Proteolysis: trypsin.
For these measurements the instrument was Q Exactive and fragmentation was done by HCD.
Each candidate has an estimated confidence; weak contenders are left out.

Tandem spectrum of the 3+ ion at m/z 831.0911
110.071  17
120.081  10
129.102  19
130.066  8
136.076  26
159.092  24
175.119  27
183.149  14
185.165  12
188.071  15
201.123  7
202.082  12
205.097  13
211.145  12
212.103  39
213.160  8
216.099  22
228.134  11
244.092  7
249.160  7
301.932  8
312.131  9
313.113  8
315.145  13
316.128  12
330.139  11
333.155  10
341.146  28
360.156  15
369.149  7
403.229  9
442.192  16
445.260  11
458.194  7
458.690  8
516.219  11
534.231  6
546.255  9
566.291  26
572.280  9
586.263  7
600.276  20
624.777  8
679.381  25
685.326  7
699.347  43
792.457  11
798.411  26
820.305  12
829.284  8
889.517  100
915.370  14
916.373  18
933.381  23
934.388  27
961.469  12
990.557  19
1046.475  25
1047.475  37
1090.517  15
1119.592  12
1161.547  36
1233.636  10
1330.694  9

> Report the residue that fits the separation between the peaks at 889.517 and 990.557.
They sit 101.040 apart, and that matches threonine (T) (residue mass 101.048).

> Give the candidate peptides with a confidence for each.
LYDAHVVYEAPNETPLLYIDR
Assignment confidence: 99%
Close rivals: none found

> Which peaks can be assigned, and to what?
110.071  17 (immonium H)
120.081  10 (?)
129.102  19 (?)
130.066  8 (?)
136.076  26 (immonium Y)
159.092  24 (?)
175.119  27 (y1)
183.149  14 (internal PL-CO)
185.165  12 (?)
188.071  15 (?)
201.123  7 (?)
202.082  12 (?)
205.097  13 (?)
211.145  12 (internal PL)
212.103  39 (internal PN)
213.160  8 (?)
216.099  22 (internal NE-CO)
228.134  11 (?)
244.092  7 (internal NE)
249.160  7 (a2)
301.932  8 (?)
312.131  9 (?)
313.113  8 (?)
315.145  13 (?)
316.128  12 (?)
330.139  11 (?)
333.155  10 (?)
341.146  28 (internal PNE)
360.156  15 (?)
369.149  7 (?)
403.229  9 (y3)
442.192  16 (internal PNET)
445.260  11 (y7++)
458.194  7 (?)
458.690  8 (?)
516.219  11 (?)
534.231  6 (?)
546.255  9 (?)
566.291  26 (y4)
572.280  9 (b10-H2O++)
586.263  7 (?)
600.276  20 (b5)
624.777  8 (?)
679.381  25 (y5)
685.326  7 (?)
699.347  43 (b6)
792.457  11 (y6)
798.411  26 (b7)
820.305  12 (?)
829.284  8 (?)
889.517  100 (y7)
915.370  14 (?)
916.373  18 (?)
933.381  23 (?)
934.388  27 (?)
961.469  12 (b8)
990.557  19 (y8)
1046.475  25 (?)
1047.475  37 (?)
1090.517  15 (b9)
1119.592  12 (y9)
1161.547  36 (b10)
1233.636  10 (y10)
1330.694  9 (y11)

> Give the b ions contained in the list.
b5, b6, b7, b8, b9 and b10.

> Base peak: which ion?
The ion observed at m/z 889.517 is y7. It represents the last 7 residues (PLLYIDR), charge 1+.

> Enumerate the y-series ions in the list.
y1, y3, y4, y5, y6, y7, y8, y9, y10 and y11.

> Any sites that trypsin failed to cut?
It has none.